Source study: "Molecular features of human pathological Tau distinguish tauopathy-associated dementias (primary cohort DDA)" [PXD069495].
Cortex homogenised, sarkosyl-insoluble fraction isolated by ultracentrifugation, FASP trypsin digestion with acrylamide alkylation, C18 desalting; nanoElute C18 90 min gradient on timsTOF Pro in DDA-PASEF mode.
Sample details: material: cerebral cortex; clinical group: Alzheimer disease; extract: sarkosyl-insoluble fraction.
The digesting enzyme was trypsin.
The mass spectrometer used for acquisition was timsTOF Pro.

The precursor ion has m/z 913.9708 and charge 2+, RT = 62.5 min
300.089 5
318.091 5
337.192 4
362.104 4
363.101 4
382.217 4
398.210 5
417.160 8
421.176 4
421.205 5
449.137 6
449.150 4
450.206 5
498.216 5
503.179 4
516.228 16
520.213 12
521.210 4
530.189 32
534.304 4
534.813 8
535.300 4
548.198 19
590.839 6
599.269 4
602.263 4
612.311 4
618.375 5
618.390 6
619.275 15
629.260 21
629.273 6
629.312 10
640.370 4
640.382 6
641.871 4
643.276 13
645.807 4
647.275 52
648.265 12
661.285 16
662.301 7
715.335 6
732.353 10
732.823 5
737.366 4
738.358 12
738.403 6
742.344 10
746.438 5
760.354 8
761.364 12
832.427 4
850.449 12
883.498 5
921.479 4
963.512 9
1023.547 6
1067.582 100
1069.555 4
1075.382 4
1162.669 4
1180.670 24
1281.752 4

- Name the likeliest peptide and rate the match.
  1) MDDSVVIPSHQVSTLAK	confident

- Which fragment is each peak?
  [(618.375, "y6"), (746.438, "y7 +Q"), (883.498, "y8 +H"), (1067.582, "y10 +PS"), (534.304, "y10^2"), (1180.670, "y11 +I"), (590.839, "y11^2"), (640.370, "y12^2 +V"), (362.104, "b3 +MDD"), (449.137, "b4 +S"), (548.198, "b5 +V"), (647.275, "b6 +V"), (760.354, "b7 +I"), (1162.669, "y11-18"), (530.189, "b5-18"), (629.260, "b6-18"), (742.344, "b7-18"), (645.807, "b12-18^2"), (619.275, "a6"), (318.091, "DDS internal"), (417.160, "DDSV internal"), (450.206, "PSHQ internal")]